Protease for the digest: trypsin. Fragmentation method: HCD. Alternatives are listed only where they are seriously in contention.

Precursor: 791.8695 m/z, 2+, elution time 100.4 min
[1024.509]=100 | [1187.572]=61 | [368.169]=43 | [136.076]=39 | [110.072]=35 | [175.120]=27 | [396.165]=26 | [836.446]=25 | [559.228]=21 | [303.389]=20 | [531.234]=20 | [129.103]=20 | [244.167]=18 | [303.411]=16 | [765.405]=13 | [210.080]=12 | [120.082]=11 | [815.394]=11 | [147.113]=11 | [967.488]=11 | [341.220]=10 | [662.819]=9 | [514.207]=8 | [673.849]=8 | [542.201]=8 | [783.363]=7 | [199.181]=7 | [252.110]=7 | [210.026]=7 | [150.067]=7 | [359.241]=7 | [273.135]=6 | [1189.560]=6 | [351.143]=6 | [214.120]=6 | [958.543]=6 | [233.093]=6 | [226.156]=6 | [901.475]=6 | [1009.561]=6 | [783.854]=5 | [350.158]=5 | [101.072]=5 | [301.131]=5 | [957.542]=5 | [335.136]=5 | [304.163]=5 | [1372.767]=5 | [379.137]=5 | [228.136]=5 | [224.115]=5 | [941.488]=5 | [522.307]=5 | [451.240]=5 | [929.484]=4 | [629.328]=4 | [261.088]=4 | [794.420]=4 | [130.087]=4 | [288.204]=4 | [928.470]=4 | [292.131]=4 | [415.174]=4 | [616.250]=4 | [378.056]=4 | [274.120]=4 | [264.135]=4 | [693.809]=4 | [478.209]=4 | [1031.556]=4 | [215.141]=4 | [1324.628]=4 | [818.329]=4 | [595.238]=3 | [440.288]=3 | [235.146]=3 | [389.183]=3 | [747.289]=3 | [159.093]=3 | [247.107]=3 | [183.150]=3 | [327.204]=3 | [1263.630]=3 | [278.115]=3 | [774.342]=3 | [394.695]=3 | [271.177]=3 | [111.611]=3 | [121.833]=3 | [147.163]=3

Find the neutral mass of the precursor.
From (m/z − 1.00728) × 2 we get 1581.724 Da.

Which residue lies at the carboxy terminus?
R = arginine.

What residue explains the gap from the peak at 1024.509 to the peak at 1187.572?
The gap equals 163.063 and corresponds to tyrosine (Y), which has a residue mass of 163.063.

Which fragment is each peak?
Imm-H (110.07); Imm-Y (136.08); Imm-W (159.09); y_1 (175.12); internal NH-CO (224.12); internal NH (252.11); y_2-NH3 (271.18); internal HY-CO (273.14); y_2 (288.20); internal HY (301.13); y_3 (359.24); a_4 (368.17); b_4-NH3 (379.14); b_4 (396.17); internal NHY (415.17); internal AGWY (478.21); y_4 (522.31); a_5 (531.23); b_5-NH3 (542.20); b_5 (559.23); b_6 (616.25); y_11(2+) (662.82); b_7 (747.29); y_6 (765.41); b_8 (818.33); y_7 (836.45); y_8 (967.49); y_9 (1024.51); y_10 (1187.57); y_11 (1324.63)

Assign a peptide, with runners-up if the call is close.
GSNHYGMAGWYAIR (near certain)

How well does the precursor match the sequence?
Using the theoretical m/z of 791.8646, one obtains an error of +6.2 ppm.

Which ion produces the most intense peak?
m/z 1024.509 represents y_9, namely the last 9 residues (GMAGWYAIR), charge 1+.

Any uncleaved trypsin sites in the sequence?
No site was missed.

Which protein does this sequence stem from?
FI03684p (CG10512-RA, B5RIN9), residues 261 to 274; number of other genes with the same peptide: 2.